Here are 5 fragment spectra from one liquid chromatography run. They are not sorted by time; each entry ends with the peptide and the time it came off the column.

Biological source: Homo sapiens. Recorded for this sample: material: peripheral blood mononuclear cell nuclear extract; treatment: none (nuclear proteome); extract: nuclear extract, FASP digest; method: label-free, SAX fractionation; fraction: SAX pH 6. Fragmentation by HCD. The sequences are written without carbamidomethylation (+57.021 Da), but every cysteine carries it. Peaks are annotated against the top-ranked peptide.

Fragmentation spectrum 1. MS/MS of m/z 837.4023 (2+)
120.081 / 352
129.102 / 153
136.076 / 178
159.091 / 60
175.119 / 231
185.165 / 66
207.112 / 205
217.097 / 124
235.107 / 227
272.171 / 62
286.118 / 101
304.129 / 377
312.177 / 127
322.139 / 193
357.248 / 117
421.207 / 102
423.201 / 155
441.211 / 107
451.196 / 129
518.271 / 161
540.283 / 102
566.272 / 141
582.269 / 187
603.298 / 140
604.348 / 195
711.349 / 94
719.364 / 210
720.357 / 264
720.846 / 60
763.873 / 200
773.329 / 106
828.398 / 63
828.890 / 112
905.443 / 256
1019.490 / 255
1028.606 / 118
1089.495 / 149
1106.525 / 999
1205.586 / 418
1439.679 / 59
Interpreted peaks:
m/z 175.12: y1 +R
m/z 604.35: y5
m/z 719.36: y6 +D
m/z 905.44: y7 +W
m/z 1019.49: y8 +N
m/z 1106.53: y9 +S
m/z 1205.59: y10 +V
m/z 603.30: y10²⁺
m/z 1439.68: y12 +SF
m/z 720.36: y12²⁺
m/z 763.87: y13²⁺ +S
m/z 235.11: b2 +FS
m/z 322.14: b3 +S
m/z 1089.50: y9-NH3
m/z 711.35: y12-H2O²⁺
m/z 217.10: b2-H2O
m/z 304.13: b3-H2O
m/z 451.20: b4-H2O
m/z 207.11: a2
m/z 828.40: parent-H2O²⁺
m/z 828.89: parent-NH3²⁺
m/z 421.21: internal-SSFV
m/z 120.08: imm. F
m/z 159.09: imm. W
Proposed sequence: FSSFVSNWDEATKR (99%)
Eluted at 129.5 min

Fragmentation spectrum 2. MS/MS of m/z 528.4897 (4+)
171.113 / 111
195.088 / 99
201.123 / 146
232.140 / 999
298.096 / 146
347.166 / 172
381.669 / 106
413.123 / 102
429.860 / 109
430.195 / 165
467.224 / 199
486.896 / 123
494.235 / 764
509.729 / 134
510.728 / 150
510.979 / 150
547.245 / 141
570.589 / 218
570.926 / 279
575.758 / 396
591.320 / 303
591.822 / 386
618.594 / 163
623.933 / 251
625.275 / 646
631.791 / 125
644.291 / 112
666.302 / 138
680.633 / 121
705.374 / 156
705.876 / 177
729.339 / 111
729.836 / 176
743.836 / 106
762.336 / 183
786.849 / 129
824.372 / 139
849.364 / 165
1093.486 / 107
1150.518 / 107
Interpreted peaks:
m/z 232.14: y2 +GR
m/z 347.17: y3 +D
m/z 494.24: y4 +F
m/z 625.28: y5 +M
m/z 762.34: y6 +H
m/z 381.67: y6²⁺
m/z 849.36: y7 +S
m/z 1093.49: y9 +PF
m/z 547.25: y9²⁺
m/z 1150.52: y10 +G
m/z 575.76: y10²⁺
m/z 644.29: y11²⁺ +H
m/z 429.86: y11³⁺
m/z 729.34: y13²⁺ +LG
m/z 786.85: y14²⁺ +D
m/z 570.59: y15³⁺ +H
m/z 623.93: y16³⁺ +C
m/z 680.63: y18³⁺ +GL
m/z 510.73: y18⁴⁺
m/z 824.37: b8
m/z 509.73: b10²⁺ +HG
m/z 631.79: b12²⁺ +PF
m/z 743.84: b14²⁺ +SH
m/z 666.30: b13-H2O²⁺
m/z 171.11: internal-GL
m/z 195.09: internal-GH
m/z 298.10: internal-CH
m/z 413.12: internal-CHD
m/z 430.20: y11³⁺ M+1
m/z 510.98: y18⁴⁺ M+1
m/z 570.93: y15³⁺ M+1
m/z 729.84: y13²⁺ M+1
Proposed sequence: AGLCHDLGHGPFSHMFDGR (99%)
Eluted at 135.4 min

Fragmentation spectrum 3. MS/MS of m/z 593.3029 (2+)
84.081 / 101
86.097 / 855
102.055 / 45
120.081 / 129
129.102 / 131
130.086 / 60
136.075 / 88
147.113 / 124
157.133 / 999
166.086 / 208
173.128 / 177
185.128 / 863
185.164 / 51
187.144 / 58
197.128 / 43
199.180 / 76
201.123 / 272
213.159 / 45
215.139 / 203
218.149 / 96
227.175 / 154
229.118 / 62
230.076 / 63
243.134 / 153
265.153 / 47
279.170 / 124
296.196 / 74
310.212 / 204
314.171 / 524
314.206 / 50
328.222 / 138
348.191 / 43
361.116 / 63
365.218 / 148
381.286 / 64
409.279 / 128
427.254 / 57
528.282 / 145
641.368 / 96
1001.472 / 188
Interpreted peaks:
m/z 147.11: y1 +K
m/z 218.15: y2 +A
m/z 365.22: y3 +F
m/z 528.28: y4 +Y
m/z 641.37: y5 +L
m/z 1001.47: y8 +DNM
m/z 185.13: b2 +AL
m/z 129.10: y1-H2O
m/z 130.09: y1-NH3
m/z 201.12: y2-NH3
m/z 348.19: y3-NH3
m/z 157.13: a2
m/z 229.12: internal-LD
m/z 230.08: internal-DN
m/z 361.12: internal-DNM
m/z 84.08: imm. K-NH3
m/z 86.10: imm. L/I
m/z 120.08: imm. F
m/z 136.08: imm. Y
Proposed sequence: ALDNMLYFAK (99%)
Eluted at 169.0 min

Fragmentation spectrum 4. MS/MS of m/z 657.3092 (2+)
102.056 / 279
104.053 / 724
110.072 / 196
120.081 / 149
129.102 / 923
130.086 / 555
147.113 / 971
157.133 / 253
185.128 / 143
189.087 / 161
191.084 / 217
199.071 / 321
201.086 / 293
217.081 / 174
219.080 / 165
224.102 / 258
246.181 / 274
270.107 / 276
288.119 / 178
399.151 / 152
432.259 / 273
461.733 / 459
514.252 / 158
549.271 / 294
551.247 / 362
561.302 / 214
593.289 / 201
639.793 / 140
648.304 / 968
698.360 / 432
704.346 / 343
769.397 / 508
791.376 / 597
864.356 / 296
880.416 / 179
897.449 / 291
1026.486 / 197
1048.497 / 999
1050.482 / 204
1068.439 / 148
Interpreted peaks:
m/z 147.11: y1 +K
m/z 246.18: y2 +V
m/z 432.26: y3 +W
m/z 561.30: y4 +E
m/z 698.36: y5 +H
m/z 769.40: y6 +A
m/z 897.45: y7 +Q
m/z 549.27: y9²⁺ +AE
m/z 217.08: b2 +ES
m/z 288.12: b3 +A
m/z 1068.44: b9
m/z 129.10: y1-H2O
m/z 130.09: y1-NH3
m/z 199.07: b2-H2O
m/z 270.11: b3-H2O
m/z 399.15: b4-H2O
m/z 102.06: a1
m/z 189.09: a2
m/z 648.30: parent-H2O²⁺
m/z 201.09: internal-AE
m/z 110.07: imm. H
Proposed sequence: ESAEQAHEWVK (99%)
Eluted at 30.0 min

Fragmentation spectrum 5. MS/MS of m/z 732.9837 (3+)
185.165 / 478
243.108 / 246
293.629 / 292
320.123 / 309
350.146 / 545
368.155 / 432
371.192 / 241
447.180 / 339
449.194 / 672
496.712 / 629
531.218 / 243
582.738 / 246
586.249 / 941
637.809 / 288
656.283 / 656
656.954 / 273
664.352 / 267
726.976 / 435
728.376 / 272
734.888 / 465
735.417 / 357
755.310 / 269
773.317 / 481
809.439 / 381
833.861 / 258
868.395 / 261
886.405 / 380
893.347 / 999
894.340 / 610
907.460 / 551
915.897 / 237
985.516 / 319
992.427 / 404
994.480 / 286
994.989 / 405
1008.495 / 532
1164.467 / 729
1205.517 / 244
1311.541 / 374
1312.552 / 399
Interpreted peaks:
m/z 449.19: y3 +CNR
m/z 586.25: y4 +H
m/z 293.63: y4²⁺
m/z 893.35: y6 +CF
m/z 447.18: y6²⁺
m/z 992.43: y7 +V
m/z 496.71: y7²⁺
m/z 1164.47: y9 +GD
m/z 582.74: y9²⁺
m/z 1311.54: y10 +F
m/z 656.28: y10²⁺
m/z 833.86: y13²⁺ +NQL
m/z 368.16: b3 +ETH
m/z 531.22: b4 +Y
m/z 773.32: b6 +NQ
m/z 886.41: b7 +L
m/z 1205.52: b10 +FGD
m/z 350.15: b3-H2O
m/z 755.31: b6-H2O
m/z 868.40: b7-H2O
m/z 726.98: parent-H2O³⁺
m/z 243.11: internal-NQ
m/z 320.12: internal-FGD
m/z 1312.55: y10 M+1
Proposed sequence: ETHYNQLFGDVCFHCNR (99%)
Eluted at 129.5 min